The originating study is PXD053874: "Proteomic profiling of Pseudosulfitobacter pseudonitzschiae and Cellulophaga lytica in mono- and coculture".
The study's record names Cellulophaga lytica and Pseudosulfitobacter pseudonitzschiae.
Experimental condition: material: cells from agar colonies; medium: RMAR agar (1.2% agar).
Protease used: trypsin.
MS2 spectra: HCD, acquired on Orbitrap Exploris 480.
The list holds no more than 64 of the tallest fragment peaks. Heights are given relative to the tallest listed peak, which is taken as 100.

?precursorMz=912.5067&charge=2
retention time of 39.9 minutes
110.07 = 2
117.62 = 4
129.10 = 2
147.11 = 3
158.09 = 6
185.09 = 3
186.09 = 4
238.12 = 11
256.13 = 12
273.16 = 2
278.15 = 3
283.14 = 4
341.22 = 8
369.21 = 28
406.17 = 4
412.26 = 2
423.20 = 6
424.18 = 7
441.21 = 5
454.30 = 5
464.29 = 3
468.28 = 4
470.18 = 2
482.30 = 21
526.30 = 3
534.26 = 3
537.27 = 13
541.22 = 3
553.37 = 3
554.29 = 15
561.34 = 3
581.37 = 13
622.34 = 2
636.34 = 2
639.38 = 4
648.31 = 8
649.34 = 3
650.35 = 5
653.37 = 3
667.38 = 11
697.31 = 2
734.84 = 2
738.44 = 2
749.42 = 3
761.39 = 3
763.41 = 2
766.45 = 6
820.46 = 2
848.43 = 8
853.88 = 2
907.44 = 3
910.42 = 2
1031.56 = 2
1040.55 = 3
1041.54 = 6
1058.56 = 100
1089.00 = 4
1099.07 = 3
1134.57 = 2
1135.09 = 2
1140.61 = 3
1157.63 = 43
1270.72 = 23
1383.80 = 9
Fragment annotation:
147.11	y1 +K
534.26	y4 +NSW
648.31	y5 +N
761.39	y6 +I
848.43	y7 +S
1058.56	y9 +PI
1157.63	y10 +V
1270.72	y11 +I
1383.80	y12 +L
186.09	b2 +NA
283.14	b3 +P
441.21	b5 +SA
554.29	b6 +L
667.38	b7 +I
766.45	b8 +V
129.10	y1-H2O
1040.55	y9-H2O
1041.54	y9-NH3
1140.61	y10-NH3
423.20	b5-H2O
424.18	b5-NH3
537.27	b6-NH3
650.35	b7-NH3
749.42	b8-NH3
158.09	a2
526.30	a6
185.09	internal PS
238.12	internal APS-H2O
256.13	internal APS
369.21	internal PSAL
482.30	internal PSALI
581.37	internal PSALIV
Peptide: NAPSALIVPISINNSWK
How sure: very high
Modifications: none
Chemical formula: C83H134N22O24
Theoretical neutral mass: 1822.9941 Da
Explained intensity: 80%
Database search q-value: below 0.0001
From protein: Phospholipid/glycerol acyltransferase (Celly_1601, F0RA81)
Neutral mass: 1822.999 Da